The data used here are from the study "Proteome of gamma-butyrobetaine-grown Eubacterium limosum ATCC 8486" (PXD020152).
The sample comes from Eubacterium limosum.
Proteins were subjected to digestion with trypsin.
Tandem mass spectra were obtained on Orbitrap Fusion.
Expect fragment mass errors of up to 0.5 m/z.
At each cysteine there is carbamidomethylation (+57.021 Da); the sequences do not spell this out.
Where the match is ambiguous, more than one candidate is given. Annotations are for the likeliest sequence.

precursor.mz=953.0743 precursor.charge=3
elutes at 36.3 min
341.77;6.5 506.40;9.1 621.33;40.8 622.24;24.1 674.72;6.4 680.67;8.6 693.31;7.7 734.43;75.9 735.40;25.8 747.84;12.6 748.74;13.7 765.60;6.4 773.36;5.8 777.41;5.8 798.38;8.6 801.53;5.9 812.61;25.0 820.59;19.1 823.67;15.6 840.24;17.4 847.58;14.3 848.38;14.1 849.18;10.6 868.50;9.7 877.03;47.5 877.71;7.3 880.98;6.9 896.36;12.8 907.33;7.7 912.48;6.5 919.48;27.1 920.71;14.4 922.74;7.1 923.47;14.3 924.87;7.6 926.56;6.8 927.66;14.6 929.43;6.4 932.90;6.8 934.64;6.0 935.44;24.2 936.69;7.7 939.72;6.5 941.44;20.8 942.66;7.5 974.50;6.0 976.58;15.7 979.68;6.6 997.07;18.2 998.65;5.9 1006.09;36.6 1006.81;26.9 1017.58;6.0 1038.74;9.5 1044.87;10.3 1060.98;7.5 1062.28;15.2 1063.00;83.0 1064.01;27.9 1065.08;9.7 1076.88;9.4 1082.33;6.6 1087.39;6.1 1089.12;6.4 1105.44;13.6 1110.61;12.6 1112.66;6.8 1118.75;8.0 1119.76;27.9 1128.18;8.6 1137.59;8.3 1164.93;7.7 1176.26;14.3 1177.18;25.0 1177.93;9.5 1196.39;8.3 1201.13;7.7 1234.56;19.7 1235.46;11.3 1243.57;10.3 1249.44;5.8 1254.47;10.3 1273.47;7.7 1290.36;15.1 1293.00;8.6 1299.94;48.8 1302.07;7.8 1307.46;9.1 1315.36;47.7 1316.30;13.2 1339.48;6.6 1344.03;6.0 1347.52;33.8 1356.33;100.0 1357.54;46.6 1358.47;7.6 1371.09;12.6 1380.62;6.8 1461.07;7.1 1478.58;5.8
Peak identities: y4 (506.40); y5 (621.33); y6 (734.43); b12^2 (747.84); b13^2 (812.61); y7 (847.58); b14^2 (877.03); y15^2 (919.48); b15^2 (941.44); y8 (976.58); b16-H2O^2 (997.07); b16^2 (1006.09); y17^2 or b17^2 (1062.28); y18^2 (1119.76); y19^2 (1201.13); b21^2 (1299.94); y21^2 (1315.36); b22^2 (1356.33); y12 (1478.58)
Suggested sequence: VELDYDREDEDDEEEELIDDMIK (prob. 99%)
Calculated monoisotopic mass: 2856.2019 Da | Mass error: -0.3 ppm | Explained intensity: 38% | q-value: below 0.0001 | Taxon: Eubacterium limosum | Neutral mass: 2856.201 Da | Residues the ladder does not order: V1-E2, L3-D4, D6-E8, D9-D11, D20-M21